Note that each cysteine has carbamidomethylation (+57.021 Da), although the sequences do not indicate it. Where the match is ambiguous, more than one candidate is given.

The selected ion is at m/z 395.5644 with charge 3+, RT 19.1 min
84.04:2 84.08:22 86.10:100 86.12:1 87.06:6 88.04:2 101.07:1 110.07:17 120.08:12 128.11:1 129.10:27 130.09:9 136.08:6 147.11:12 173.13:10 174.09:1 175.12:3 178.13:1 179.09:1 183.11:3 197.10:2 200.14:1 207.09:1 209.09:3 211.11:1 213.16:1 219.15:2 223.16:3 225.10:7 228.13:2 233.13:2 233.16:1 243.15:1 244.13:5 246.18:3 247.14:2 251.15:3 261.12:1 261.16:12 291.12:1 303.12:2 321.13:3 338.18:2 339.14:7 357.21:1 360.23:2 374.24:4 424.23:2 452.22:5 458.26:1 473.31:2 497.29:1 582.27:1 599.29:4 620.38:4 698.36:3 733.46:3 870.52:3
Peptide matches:
#1 INSHIFVLNK - high
Formula: C55H89N15O14; Calculated monoisotopic mass: 1183.6713 Da; Mass error: +0.0 ppm; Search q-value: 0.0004
Peak annotations:
| m/z | ion |
|---|---|
| 147.11 | y1 |
| 261.16 | y2 |
| 374.24 | y3 |
| 473.31 | y4 |
| 620.38 | y5 |
| 733.46 | y6 |
| 870.52 | y7 |
| 228.13 | b2 |
| 452.22 | b4 |
| 129.10 | y1-H2O |
| 130.09 | y1-NH3 |
| 243.15 | y2-H2O |
| 244.13 | y2-NH3 |
| 357.21 | y3-NH3 |
| 211.11 | b2-NH3 |
| 200.14 | a2 |
| 424.23 | a4 |
| 197.10 | internal SH-CO |
| 207.09 | internal SH-H2O |
| 213.16 | internal VL |
| 219.15 | internal FV-CO |
| 223.16 | internal HI-CO |
| 225.10 | internal SH |
| 247.14 | internal FV |
| 251.15 | internal HI |
| 321.13 | internal NSH-H2O |
| 338.18 | internal SHI |
| 339.14 | internal NSH |
| 360.23 | internal IFV |
| 497.29 | internal HIFV |
| 84.08 | K-NH3 immonium |
| 86.10 | L/I immonium |
| 87.06 | N immonium |
| 110.07 | H immonium |
| 120.08 | F immonium |

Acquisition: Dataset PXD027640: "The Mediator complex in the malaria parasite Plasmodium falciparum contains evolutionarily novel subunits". The sample is from Plasmodium falciparum 3D7. The study asks whether Plasmodium falciparum has a Mediator complex. It identifies interaction partners of the conserved Mediator subunit PfMed31 by co-immunoprecipitation of HA-tagged PfMed31 from parasites, followed by mass spectrometry. Only one pull-down run is deposited. Experimental condition: strain: 3D7; genotype: PfMed31 HA-tagged; treatment: bait: PfMed31-HA. Protease: trypsin. Data acquired on Q Exactive.